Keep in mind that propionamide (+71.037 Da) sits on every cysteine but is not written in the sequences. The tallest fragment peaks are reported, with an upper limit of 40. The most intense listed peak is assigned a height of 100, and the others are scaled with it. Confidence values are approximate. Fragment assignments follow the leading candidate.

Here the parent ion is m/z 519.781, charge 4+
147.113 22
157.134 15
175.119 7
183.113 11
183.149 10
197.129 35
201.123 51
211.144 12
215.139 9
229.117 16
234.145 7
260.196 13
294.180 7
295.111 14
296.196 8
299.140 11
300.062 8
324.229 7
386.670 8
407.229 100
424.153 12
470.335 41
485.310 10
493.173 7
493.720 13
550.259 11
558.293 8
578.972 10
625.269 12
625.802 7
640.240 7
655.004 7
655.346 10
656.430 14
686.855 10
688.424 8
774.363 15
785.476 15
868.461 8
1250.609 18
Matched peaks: 147.113 y1 | 294.180 y2 | 558.293 y4 | 774.363 y6 | 1250.609 y10 | 625.802 y10++ | 578.972 y15+++ | 655.004 y17+++ | 229.117 b2 | 201.123 a2
Interpretation: IDISGVKIPEHLTDTYFK
Est. probability: 90%
Modified residues: none | Molecular formula: C96H150N22O29 | Cleavages seen: 8 of 17 | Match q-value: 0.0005 | Neutral mass: 2075.095 Da | Order not fixed by the main ion series: S4-I8, P9-L12, T13-D14, T15-Y16
Likely co-fragmented peptide: M[+15.9949]FESFIESVPLLK/3 at m/z 519.28, with 260.196 y2 | 295.111 b2 | 424.153 b3 | 470.335 y4 | 656.430 y6 | 785.476 y7

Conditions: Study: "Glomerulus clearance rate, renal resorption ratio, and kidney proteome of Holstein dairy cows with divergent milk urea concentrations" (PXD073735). Sampled organism(s): Bos taurus. Enzyme used for proteolysis: trypsin. Instrument of acquisition: Q Exactive HF.